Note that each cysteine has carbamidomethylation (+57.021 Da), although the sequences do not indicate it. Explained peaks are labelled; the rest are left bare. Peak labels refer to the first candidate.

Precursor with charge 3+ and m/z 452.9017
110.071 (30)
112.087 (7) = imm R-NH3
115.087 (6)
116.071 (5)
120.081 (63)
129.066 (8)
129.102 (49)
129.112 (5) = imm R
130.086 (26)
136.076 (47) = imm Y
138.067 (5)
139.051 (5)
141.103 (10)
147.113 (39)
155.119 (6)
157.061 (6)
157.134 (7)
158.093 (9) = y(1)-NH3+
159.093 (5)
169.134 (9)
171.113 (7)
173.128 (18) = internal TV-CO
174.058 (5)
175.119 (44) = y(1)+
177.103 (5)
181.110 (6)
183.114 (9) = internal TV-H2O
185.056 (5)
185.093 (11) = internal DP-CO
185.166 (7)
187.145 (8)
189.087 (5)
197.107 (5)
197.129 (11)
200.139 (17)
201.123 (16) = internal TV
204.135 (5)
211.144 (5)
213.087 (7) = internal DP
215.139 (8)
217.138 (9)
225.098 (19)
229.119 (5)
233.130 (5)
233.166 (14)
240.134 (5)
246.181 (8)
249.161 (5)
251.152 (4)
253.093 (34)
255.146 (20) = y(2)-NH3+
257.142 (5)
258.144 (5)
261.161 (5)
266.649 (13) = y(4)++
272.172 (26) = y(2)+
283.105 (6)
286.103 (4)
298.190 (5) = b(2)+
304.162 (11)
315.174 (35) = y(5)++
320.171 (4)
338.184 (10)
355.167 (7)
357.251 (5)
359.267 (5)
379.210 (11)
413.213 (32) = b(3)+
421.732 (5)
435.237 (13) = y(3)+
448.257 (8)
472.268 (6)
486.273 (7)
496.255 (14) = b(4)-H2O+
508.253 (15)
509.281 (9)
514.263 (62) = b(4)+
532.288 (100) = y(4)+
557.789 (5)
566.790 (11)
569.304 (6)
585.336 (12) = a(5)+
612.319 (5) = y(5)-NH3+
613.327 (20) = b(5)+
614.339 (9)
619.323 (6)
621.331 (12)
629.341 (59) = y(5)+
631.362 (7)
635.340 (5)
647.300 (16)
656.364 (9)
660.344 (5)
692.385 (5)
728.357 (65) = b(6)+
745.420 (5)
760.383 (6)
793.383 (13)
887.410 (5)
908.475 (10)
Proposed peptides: {"(+42.01)-RVDTVDPPYPR": 0.85, "another sequence or form": 0.15}
Mods: acetylation on the N-terminus | Chemical formula: C60H93N17O19 | Monoisotopic mass: 1355.6834 Da | Precursor error: -0.1 ppm | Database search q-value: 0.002 | From protein: Vitronectin (VTN, P04004) | Protein positions: 453-463 | Protein's organism: Homo sapiens | Order not fixed by the main ion series: R1-V2

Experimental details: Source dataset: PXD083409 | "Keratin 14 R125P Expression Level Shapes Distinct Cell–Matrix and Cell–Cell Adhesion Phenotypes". Material from Homo sapiens was analysed. Sample conditions: material: integrin adhesion complexes from keratinocytes; time: 72 h culture; extract: DTBP-crosslinked integrin adhesion complex isolation, in-gel trypsin digestion. Proteins were proteolysed with trypsin. Analysis was carried out on Q Exactive HF.